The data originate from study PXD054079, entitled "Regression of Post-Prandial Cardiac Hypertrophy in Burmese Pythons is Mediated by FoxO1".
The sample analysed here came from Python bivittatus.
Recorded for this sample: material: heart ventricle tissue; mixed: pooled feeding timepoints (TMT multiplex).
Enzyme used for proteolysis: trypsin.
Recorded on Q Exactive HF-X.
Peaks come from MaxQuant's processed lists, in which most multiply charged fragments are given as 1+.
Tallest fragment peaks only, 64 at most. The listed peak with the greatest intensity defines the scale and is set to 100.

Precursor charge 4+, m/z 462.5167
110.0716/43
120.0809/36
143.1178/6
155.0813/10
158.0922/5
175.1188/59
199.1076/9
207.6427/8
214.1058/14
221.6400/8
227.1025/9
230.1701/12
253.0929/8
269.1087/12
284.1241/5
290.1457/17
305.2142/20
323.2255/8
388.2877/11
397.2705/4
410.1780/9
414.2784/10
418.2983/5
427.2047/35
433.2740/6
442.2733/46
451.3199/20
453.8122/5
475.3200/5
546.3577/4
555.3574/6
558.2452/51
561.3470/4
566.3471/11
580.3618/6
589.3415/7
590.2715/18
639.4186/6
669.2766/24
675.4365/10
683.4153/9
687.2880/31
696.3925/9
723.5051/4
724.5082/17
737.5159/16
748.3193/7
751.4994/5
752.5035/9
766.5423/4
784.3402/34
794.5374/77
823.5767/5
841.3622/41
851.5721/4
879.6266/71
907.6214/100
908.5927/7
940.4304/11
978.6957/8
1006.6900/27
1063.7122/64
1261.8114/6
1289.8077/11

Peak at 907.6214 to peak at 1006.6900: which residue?
It works out to 99.0686, which fits valine (V) (residue mass 99.0684).

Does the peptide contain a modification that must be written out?
Yes, list a TMTpro tag on the N-terminus and a TMTpro tag on K1.

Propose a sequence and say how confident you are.
[+304.2071]-K[+304.2071]GIVGPEMHDR (confidence 99%)

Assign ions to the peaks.
y1 175.1188; y2 290.1457; y3 427.2047; y3^2 214.1058; y4 558.2452; y5 687.2880; y6 784.3402; y7 841.3622; y8 940.4304; b1 737.5159; b2 794.5374; b3 907.6214; b4 1006.6900; b5 1063.7122; b7 1289.8077; y1-NH3 158.0922; y3-NH3 410.1780; y5-H2O 669.2766; a2 766.5423; a3 879.6266; a4 978.6957; a7 1261.8114; GP internal 155.0813; PE-CO internal 199.1076; PE internal 227.1025; HD internal 253.0929; MH internal 269.1087; GPE internal 284.1241; immonium H 110.0716; intact tag 305.2142

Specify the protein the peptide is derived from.
Plectin isoform X1 (LOC103048428, A0A9F3QTW4), residues 3759 to 3769.

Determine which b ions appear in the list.
b1, b2, b3, b4, b5 and b7.

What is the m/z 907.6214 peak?
Identity of m/z 907.6214: b3 - the first 3 residues (KGI), charge 1+.

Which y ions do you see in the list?
y1, y2, y3, y4, y5, y6, y7 and y8.